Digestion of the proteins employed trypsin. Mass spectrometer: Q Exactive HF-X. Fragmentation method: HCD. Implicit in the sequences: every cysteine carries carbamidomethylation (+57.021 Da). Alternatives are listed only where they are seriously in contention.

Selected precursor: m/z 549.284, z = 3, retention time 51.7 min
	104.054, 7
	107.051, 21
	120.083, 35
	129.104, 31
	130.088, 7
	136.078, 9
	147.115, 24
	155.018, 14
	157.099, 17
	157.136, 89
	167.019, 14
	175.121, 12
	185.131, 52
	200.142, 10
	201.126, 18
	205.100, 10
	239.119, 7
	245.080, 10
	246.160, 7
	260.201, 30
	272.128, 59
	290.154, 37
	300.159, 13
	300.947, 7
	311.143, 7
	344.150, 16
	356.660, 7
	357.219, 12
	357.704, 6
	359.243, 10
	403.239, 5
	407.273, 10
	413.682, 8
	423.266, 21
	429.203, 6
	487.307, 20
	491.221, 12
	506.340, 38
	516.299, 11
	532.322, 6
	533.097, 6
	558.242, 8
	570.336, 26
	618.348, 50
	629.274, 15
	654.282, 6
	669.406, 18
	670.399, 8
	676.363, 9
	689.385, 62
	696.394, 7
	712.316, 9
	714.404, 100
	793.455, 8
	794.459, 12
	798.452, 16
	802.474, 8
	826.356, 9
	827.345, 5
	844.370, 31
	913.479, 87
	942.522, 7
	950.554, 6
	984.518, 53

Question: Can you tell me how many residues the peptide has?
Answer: A total of 15 residues.

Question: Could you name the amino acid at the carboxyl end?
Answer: Arginine (R)

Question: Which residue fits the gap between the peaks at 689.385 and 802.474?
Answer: The peaks are 113.089 apart, matching leucine or isoleucine (L/I) with residue mass 113.084.

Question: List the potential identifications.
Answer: THGDFATNIAMQLAR
ID confidence: very strong

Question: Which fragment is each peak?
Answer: 689.385 (y(6)), 618.348 (y(5)), 120.083 (Imm-F), 844.370 (b(8)), 487.307 (y(4)), 629.274 (b(6)), 175.121 (y(1)), 359.243 (y(3)), 712.316 (b(7)-H2O), 826.356 (b(8)-H2O), 558.242 (b(5)), 802.474 (y(7)), 413.682 (b(8)-H2O++), 246.160 (y(2)), 356.660 (b(7)-H2O++), 104.054 (Imm-M), 239.119 (b(2)), 827.345 (b(8)-NH3)
Probable second peptide in the scan: LADEVFYLK/2 at m/z 549.31, with 147.115 (y(1)), 185.131 (b(2)), 260.201 (y(2)), 300.159 (b(3)), 423.266 (y(3)), 429.203 (b(4)), 570.336 (y(4)), 669.406 (y(5)), 798.452 (y(6)), 913.479 (y(7)), 984.518 (y(8))